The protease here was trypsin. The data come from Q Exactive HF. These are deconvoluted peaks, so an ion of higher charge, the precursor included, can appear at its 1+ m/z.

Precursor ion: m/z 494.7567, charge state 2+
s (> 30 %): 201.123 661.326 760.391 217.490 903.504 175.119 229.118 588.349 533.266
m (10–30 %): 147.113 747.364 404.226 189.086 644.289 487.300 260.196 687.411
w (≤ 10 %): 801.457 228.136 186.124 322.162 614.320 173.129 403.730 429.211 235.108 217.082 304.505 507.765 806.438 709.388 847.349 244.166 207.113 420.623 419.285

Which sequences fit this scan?
DIVQETQR, probability 99%

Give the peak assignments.
y1: 175.119
a2: 201.123
internal-VQ: 228.136
b2: 229.118
y5-H2O(2+): 322.162
y3: 404.226
y4: 533.266
y5: 661.326
y6: 760.391